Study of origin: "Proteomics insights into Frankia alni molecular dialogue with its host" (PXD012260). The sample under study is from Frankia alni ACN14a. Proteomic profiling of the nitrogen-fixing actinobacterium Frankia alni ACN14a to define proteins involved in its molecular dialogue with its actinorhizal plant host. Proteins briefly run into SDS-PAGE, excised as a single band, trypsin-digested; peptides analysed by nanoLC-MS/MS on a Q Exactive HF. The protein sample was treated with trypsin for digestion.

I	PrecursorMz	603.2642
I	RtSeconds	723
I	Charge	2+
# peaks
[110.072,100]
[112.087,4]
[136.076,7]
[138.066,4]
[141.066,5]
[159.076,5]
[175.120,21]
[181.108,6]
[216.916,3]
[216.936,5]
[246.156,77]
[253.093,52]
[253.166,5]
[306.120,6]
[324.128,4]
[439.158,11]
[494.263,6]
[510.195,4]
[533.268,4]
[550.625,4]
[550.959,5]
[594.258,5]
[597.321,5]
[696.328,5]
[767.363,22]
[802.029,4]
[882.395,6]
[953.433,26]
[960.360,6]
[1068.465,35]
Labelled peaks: y1 +R at 175.120; y2 +A at 246.156; y5 +TAD at 533.268; y6 +Y at 696.328; y7 +A at 767.363; y8 +D at 882.395; y9 +A at 953.433; y10 +D at 1068.465; b2 +HD at 253.093; b3 +A at 324.128; b4 +D at 439.158; b5 +A at 510.195; b9 at 960.360; b3-H2O at 306.120; parent-H2O(2+) at 594.258; immonium H at 110.072; immonium R-NH3 at 112.087; immonium Y at 136.076
Matches:
  HDADAYTADAR (very strong)
Elemental formula: C49H72N16O20; Precursor mass error: +2.5 ppm; Matched intensity: 88%; Bonds covered: 8 of 10; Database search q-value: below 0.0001; Organism: Frankia alni; Observed mass: 1204.514 Da